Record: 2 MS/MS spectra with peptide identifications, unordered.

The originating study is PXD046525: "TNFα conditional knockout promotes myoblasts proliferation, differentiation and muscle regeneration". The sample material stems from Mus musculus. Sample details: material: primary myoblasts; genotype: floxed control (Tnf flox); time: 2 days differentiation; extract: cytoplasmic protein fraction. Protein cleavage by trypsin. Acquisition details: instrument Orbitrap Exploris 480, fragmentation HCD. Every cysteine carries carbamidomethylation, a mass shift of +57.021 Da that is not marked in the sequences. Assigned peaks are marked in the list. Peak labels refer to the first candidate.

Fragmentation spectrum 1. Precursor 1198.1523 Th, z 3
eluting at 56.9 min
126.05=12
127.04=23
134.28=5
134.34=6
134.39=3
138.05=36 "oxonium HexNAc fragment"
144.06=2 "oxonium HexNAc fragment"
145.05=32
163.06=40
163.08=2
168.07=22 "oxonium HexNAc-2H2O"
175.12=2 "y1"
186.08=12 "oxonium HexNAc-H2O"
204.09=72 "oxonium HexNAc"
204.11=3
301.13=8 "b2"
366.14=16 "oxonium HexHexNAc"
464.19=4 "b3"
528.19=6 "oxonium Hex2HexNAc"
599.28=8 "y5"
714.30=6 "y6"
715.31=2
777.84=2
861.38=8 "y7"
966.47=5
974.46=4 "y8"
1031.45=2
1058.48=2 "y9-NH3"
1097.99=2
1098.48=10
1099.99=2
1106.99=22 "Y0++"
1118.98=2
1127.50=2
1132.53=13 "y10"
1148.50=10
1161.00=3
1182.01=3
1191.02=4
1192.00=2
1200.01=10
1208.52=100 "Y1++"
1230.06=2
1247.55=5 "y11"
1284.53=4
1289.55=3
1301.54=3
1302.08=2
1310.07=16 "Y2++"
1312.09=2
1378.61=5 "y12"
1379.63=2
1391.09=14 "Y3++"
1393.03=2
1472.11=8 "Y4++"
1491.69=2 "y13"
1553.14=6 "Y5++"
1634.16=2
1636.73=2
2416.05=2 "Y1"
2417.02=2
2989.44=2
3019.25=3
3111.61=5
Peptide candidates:
1. YHYN[Glycan:HexNAc2Hex6]GSLMDGTLFDSSYSR picked at isotope +1 (confidence 90%)

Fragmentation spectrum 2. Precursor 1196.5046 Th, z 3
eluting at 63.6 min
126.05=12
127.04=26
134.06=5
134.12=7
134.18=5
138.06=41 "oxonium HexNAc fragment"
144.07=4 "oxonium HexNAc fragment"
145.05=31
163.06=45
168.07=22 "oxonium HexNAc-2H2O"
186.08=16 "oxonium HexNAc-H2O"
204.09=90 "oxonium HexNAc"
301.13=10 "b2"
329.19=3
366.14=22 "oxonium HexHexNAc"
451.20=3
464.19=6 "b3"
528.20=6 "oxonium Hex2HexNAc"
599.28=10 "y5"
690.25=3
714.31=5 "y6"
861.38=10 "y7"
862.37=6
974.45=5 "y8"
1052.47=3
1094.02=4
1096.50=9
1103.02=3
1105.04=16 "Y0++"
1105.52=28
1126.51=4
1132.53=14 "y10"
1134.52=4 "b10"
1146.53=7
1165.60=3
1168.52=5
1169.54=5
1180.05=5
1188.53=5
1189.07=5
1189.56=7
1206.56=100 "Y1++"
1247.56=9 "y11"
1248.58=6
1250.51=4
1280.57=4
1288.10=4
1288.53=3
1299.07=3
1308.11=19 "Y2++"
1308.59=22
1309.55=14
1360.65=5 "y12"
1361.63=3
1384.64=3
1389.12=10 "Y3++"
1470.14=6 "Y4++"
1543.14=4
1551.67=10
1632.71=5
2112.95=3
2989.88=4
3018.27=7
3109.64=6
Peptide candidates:
1. YHYN[Glycan:HexNAc2Hex6]GTLLDGTLFDSSYSR (confidence 90%)